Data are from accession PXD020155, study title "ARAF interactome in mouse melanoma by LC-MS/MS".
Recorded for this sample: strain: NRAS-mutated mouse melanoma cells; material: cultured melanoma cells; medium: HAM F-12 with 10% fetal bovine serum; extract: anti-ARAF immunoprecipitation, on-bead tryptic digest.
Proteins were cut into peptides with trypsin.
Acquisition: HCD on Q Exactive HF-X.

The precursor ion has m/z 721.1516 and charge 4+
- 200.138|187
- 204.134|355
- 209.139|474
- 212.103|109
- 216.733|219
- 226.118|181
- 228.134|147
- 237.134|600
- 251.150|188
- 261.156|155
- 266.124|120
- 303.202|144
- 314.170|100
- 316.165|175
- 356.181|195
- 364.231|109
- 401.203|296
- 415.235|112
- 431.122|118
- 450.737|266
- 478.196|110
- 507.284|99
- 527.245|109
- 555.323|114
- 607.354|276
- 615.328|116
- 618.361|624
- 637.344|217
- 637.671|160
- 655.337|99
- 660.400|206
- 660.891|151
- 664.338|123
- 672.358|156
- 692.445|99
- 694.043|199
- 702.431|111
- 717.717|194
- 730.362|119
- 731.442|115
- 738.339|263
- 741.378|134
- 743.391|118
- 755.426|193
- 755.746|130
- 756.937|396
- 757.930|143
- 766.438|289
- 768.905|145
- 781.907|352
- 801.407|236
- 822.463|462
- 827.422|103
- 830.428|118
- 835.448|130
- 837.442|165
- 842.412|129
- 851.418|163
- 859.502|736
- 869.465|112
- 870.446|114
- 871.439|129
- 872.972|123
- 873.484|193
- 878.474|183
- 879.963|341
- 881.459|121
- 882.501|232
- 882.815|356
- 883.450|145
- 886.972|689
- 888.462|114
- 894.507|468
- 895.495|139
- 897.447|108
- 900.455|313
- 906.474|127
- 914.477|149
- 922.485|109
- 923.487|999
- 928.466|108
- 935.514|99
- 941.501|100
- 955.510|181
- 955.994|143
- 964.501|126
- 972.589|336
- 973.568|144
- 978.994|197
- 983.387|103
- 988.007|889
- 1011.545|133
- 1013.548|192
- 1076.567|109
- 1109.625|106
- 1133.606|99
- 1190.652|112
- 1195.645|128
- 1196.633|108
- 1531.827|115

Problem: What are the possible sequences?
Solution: HVHQIDAVLLSHPDPLHLGALPFAVGK (0.99)

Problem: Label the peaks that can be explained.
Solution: y9 at 859.502, b16 2+ at 886.972, y6 at 618.361, b2 at 237.134, a2 at 209.139, y2 at 204.134, b14 2+ at 781.907, y10 at 972.589, b8 at 900.455, b7 2+ at 401.203, y15 2+ at 766.438, b8 2+ at 450.737, b7 at 801.407, y25 3+ at 882.501, b17 3+ at 637.344, y13 2+ at 660.400, b19 3+ at 694.043, b3-H2O at 356.181, b20 3+ at 717.717, b21 3+ at 755.426, b9 at 1013.548, int(LH) at 251.150, y17 2+ at 878.474, b17 2+ at 955.510, int(PFA) at 316.165, y5 2+ at 261.156, int(AVG) at 228.134, b8-NH3 at 883.450, y3 at 303.202, y15-NH3 2+ at 757.930, b11-H2O at 1195.645, int(HQ) at 266.124, b6 at 730.362, b15 2+ at 830.428, b5 at 615.328, y7 at 731.442, y11 2+ at 555.323, y17-H2O 2+ at 869.465, y23 2+ at 1190.652, int(PFAV) at 415.235, int(LHL) at 364.231, b11-NH3 at 1196.633, y11 at 1109.625, b9 2+ at 507.284

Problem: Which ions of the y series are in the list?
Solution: y2, y3, y5, y6, y7, y9, y10, y11, y13, y15, y17, y23 and y25.

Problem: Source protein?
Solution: Cleavage and polyadenylation specificity factor subunit 2 (Cpsf2, O35218), residues 51 to 77.